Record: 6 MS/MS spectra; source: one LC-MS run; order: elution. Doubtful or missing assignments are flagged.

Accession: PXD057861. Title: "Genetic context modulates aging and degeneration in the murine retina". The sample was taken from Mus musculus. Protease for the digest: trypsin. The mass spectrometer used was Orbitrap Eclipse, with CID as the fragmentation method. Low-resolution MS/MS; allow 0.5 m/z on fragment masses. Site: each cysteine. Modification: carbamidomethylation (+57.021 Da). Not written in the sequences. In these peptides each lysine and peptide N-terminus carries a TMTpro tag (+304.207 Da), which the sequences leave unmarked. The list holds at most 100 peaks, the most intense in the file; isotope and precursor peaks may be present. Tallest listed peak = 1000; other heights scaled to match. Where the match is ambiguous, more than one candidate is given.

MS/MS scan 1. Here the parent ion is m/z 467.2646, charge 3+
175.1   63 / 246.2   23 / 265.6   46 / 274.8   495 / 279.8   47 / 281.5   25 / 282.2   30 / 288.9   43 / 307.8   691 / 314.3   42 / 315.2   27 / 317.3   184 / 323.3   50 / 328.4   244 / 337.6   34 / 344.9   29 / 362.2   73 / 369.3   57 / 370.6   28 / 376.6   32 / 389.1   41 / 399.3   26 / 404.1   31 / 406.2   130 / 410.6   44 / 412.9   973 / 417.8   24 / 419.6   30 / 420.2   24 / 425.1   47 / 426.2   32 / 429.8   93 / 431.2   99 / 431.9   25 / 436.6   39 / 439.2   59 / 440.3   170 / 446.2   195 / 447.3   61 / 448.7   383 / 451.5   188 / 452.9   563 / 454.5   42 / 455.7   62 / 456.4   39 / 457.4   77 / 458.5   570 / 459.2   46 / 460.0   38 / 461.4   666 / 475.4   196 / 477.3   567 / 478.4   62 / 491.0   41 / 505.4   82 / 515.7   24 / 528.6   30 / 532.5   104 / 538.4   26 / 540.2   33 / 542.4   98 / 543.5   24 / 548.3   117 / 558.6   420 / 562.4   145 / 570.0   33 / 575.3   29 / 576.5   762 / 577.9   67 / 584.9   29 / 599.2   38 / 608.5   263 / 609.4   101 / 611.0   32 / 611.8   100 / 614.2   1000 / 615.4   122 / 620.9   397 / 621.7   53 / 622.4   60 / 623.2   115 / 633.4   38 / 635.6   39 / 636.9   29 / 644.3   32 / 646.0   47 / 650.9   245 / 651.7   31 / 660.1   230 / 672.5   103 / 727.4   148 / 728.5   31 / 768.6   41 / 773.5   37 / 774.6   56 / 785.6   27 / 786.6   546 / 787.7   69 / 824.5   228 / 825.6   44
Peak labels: y1 = 175.1, y2 = 246.2, y3 = 317.3, y4 = 477.3, y5 = 614.2, y5++ = 307.8, y6 = 727.4, y7 = 824.5, y7++ = 412.9, b1 = 362.2, b2 = 475.4, b3 = 576.5, b5 = 786.6, b7++ = 542.4, b2-H2O = 457.4, prec-H2O+++ = 461.4, y4 13C = 478.4, y5 13C = 615.4, y6 13C = 728.5, b5 13C = 787.7, y7 13C = 825.6
Candidates, best first:
#1 GLTPLHCAAR (confidence 99%)
Protein match: Ankyrin-2 (Ank2, Q8C8R3)
Taxon: Mus musculus

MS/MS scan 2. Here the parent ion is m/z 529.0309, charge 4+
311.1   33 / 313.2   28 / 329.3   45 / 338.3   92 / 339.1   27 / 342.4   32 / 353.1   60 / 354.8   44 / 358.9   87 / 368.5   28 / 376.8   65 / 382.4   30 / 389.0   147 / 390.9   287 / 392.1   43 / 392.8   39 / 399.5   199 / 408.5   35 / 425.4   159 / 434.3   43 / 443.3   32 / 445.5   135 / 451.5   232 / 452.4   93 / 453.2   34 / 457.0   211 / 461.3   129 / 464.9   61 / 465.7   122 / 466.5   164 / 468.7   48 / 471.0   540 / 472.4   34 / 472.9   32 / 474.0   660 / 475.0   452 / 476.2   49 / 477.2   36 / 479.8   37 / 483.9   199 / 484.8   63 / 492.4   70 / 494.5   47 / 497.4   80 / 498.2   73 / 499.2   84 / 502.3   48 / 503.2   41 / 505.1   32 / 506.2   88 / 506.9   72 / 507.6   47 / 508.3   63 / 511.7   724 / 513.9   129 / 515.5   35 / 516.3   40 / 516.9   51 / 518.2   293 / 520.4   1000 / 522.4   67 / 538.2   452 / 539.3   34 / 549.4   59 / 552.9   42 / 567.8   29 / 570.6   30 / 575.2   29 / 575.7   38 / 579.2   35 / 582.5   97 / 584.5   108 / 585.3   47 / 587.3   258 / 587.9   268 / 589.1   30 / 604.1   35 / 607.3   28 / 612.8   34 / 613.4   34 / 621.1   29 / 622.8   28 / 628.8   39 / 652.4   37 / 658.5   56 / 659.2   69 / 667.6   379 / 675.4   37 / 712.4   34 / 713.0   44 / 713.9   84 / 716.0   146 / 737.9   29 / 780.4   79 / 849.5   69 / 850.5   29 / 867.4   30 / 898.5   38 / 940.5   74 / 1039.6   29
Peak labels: y1 = 451.5, y3++ = 338.3, y4++ = 389.0, y6++ = 474.0, y8++ = 587.3, y9++ = 667.6, y10++ = 716.0, b2 = 582.5, b4 = 780.4, b4++ = 390.9, b5 = 940.5, b5++ = 471.0, b6 = 1039.6, b6++ = 520.4, b7++ = 584.5, y5++ or y9+++ = 445.5, y11+++ or b6-H2O++ = 511.7, y7++ or y2 = 538.2, y1 13C = 452.4
Candidates, best first:
#1 YNTD[Dehydrated]CVQGLTHSK (confidence 75%)
#2 YNT[Dehydrated]DCVQGLTHSK (confidence 10%)
Protein match: Sodium/potassium-transporting ATPase subunit alpha-3 (Atp1a3, Q6PIC6)
Taxon: Mus musculus

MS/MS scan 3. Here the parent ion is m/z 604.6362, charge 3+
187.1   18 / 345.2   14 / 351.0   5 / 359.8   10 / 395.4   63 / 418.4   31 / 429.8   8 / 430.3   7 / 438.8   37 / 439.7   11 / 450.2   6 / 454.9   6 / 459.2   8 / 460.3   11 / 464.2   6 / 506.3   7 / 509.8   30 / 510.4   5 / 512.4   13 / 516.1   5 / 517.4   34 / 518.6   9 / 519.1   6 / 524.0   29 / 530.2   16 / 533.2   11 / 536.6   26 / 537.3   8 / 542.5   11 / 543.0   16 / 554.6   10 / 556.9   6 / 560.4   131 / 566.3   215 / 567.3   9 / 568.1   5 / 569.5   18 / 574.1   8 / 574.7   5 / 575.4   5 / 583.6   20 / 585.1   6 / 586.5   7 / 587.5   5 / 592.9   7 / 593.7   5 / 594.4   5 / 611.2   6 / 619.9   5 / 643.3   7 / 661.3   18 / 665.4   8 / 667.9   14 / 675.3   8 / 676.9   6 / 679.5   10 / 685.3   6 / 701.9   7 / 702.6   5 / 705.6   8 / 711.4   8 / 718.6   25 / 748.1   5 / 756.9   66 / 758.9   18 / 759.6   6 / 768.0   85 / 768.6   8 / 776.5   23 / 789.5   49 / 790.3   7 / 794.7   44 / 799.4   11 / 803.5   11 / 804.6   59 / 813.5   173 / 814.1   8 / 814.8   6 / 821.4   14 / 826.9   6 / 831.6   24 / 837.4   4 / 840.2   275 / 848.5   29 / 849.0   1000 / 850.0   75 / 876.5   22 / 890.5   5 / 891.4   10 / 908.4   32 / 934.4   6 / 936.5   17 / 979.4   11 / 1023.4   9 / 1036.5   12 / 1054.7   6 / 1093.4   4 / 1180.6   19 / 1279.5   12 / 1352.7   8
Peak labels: y7 = 776.5, b1 = 418.4, b2 = 517.4, b4 = 718.6, b5 = 789.5, b5++ = 395.4, b6 = 876.5, b11++ = 756.9, b12++ = 813.5, b13++ = 849.0, b7-H2O++ = 509.8, b8-H2O++ = 560.4, b12-H2O++ = 804.6, b13-H2O++ = 840.2, b2 13C = 518.6
Candidates, best first:
#1 IVSNASCTTNCLAP (confidence 90%)

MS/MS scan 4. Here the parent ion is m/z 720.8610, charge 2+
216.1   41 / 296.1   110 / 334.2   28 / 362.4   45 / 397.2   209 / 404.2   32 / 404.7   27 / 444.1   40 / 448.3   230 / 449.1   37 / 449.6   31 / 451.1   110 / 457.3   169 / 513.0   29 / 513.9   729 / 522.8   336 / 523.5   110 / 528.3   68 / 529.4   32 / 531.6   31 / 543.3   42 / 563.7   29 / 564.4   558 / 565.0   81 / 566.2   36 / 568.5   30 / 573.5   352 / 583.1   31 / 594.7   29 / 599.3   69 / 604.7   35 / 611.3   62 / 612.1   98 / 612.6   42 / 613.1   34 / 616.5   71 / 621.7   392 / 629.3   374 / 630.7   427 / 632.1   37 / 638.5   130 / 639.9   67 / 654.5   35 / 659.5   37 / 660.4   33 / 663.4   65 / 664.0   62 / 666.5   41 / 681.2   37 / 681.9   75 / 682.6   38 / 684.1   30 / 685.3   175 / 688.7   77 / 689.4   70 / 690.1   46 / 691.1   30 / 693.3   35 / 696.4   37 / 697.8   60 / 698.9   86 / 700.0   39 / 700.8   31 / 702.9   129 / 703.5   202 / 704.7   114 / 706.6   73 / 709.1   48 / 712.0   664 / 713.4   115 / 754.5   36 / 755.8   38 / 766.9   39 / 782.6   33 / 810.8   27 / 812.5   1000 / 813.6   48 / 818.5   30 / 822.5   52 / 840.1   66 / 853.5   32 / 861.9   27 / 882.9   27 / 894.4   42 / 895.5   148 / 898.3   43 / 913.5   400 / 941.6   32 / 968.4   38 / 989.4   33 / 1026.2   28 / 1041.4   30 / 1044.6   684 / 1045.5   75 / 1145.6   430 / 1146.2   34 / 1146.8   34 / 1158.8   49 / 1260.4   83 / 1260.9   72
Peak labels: y2 = 296.1, y3 = 397.2, y4 = 528.3, y5 = 629.3, b4 = 713.4, b5 = 812.5, b6 = 913.5, b7 = 1044.6, b8 = 1145.6, y5-H2O = 611.3, b6-H2O = 895.5, a1 = 334.2, a4 = 685.3, prec-H2O++ = 712.0, y4 13C = 529.4, b5 13C = 813.6, b7 13C = 1045.5
Candidates, best first:
#1 GFGFVTMTNY (confidence 99%)

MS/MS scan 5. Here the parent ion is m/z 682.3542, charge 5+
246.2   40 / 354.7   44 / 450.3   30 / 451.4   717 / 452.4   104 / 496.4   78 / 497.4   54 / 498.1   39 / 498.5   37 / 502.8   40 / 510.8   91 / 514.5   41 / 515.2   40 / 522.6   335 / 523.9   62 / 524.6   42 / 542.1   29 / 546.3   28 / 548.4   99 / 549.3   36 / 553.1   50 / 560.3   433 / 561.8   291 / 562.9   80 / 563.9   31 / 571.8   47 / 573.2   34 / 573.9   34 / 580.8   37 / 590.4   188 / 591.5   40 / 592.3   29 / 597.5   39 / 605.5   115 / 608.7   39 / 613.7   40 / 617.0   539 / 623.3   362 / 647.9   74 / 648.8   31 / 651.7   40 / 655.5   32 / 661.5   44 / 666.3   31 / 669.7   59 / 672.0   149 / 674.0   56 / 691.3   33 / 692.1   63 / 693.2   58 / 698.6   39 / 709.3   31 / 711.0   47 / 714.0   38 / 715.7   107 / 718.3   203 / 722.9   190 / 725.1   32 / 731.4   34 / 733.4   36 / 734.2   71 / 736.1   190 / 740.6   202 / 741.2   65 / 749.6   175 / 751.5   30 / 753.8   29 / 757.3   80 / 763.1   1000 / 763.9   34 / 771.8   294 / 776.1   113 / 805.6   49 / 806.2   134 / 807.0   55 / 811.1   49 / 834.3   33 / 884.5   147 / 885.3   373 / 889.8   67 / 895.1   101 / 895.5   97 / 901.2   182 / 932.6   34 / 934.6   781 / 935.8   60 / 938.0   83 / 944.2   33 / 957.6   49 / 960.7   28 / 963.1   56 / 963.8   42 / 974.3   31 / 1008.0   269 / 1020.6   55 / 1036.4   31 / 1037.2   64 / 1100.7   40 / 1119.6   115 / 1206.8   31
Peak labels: y1 = 451.4, y2 = 522.6, b3 = 546.3, b13++ = 885.3, b14++ = 934.6, b15++ = 1008.0, y1 13C = 452.4
Candidates, best first:
#1 SGPFGQIFRPDN[Deamidated]FVFGQSGAGNNWAK (confidence 95%)

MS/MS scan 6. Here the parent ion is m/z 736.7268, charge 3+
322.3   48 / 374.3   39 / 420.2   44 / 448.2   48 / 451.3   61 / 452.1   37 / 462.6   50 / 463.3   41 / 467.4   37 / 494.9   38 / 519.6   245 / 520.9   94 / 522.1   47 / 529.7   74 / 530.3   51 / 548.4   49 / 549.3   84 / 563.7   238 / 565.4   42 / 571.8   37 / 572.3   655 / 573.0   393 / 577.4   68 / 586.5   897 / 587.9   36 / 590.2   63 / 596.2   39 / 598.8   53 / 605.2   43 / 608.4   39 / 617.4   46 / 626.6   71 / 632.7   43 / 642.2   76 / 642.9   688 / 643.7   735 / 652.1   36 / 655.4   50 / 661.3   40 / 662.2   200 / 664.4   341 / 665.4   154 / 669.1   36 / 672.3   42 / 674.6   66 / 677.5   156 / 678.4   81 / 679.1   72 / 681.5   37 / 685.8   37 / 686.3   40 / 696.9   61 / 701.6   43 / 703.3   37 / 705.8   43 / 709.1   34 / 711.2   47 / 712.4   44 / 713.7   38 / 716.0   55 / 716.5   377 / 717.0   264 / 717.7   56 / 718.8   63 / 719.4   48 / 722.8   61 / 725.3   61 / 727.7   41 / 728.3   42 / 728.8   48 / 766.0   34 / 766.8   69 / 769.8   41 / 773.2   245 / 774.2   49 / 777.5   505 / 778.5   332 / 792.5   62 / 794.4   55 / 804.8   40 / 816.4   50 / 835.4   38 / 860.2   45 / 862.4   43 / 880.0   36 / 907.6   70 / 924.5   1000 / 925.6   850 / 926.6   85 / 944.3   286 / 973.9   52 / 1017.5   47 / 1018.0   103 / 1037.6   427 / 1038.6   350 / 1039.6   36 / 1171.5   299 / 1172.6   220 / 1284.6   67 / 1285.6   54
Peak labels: y4 = 549.3, y5 = 664.4, y6 = 777.5, y7 = 924.5, y8 = 1037.6, y8++ = 519.6, b2 = 548.4, b3 = 677.5, b8 = 1171.5, b8++ = 586.5, b9++ = 642.9, b10++ = 716.5, b11++ = 773.2, b14++ = 944.3, y5 13C = 665.4, b3 13C = 678.4, y8 13C = 1038.6, b8 13C = 1172.6
Candidates, best first:
#1 DQEGQD[Dehydrated]VLLFIDNIFR (confidence 85%)
Protein match: ATP synthase F(1) complex catalytic subunit beta, mitochondrial (Atp5f1b, P56480)
Taxon: Mus musculus